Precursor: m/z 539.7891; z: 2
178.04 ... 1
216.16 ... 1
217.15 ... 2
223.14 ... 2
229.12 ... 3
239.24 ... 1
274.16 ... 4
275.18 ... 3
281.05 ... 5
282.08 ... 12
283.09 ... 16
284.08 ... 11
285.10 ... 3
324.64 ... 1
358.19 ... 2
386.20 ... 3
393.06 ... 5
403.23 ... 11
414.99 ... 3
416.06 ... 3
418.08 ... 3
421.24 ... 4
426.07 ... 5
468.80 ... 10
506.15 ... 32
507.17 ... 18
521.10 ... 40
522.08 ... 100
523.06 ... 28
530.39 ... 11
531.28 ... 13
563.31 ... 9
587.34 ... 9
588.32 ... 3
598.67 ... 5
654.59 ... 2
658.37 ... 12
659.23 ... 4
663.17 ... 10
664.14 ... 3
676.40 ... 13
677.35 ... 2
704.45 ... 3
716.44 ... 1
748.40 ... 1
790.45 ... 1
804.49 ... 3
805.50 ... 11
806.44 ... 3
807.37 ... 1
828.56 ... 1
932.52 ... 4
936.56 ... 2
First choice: AAMFAALQQK, probability 99%
Formula: C48H79N13O13S | Precursor mass error: -0.4 ppm | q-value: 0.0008 | Taxon: Saccharomyces cerevisiae
Labelled peaks: 275.18 y2, 587.34 y5, 805.50 y7, 468.80 y8++, 274.16 b3, 421.24 b4, 563.31 b6, 676.40 b7, 804.49 b8, 932.52 b9, 386.20 y3-NH3, 403.23 y3 or b4-H2O, 658.37 y6 or b7-H2O, 588.32 y5 isotope, 677.35 b7 isotope, 806.44 y7 isotope

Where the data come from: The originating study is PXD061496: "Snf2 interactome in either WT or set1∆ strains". The sample comes from Saccharomyces cerevisiae. Experimental condition: material: Snf2-GFP affinity purification; extract: GFP nanobody pull-down, in-gel trypsin digest. Proteins were digested with trypsin. Mass spectrometer used: Orbitrap Fusion. Fragment masses are of low resolution, good to about 0.5 m/z.